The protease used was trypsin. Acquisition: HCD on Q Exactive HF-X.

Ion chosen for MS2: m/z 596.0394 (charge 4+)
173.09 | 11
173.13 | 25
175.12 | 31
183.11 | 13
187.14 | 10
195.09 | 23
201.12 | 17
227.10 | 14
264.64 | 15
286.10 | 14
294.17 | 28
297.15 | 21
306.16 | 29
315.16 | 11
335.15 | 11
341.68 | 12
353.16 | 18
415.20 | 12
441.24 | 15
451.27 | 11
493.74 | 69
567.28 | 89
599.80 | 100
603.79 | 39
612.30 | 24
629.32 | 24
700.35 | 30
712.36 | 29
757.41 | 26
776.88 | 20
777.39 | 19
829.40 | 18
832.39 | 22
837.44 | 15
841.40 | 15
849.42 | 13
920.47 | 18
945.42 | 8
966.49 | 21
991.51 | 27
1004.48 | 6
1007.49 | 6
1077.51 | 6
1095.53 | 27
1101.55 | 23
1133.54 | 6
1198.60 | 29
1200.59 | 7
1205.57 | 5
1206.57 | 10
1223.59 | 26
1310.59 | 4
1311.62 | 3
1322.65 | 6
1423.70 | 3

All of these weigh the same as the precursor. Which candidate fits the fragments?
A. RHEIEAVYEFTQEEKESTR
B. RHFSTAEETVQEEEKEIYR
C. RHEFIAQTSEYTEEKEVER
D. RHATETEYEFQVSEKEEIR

B.

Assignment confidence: high
Ion assignments: y9-NH3 2+ = 603.79 | y1 = 175.12 | b6 = 700.35 | b5-H2O 2+ = 306.16 | y11 2+ = 712.36 | b2 = 294.17 | y8 = 1095.53 | y9 = 1223.59 | int. TV-CO = 173.13 | y9 2+ = 612.30 | b5 = 629.32 | y13-H2O 2+ = 832.39 | y7 = 966.49 | y12 2+ = 776.88 | b7 = 829.40 | int. TV = 201.12 | b4 2+ = 264.64 | y13 2+ = 841.40 | y6 = 837.44 | b3 = 441.24 | int. TV-H2O = 183.11 | b7 2+ = 415.20 | b6-H2O 2+ = 341.68 | b5 2+ = 315.16 | y3 = 451.27 | int. TA = 173.09 | y9-NH3 = 1206.57 | y10 = 1322.65 | y8-H2O = 1077.51 | y9-H2O = 1205.57 | y11 = 1423.70
Apparently also in the isolation window: HGGTPARPPDFPESSEIPPGHIYHSYK (5+), giving b2 = 195.09 | b4 = 353.16 | y9 = 1101.55 | b11 = 1133.54 | y10 = 1198.60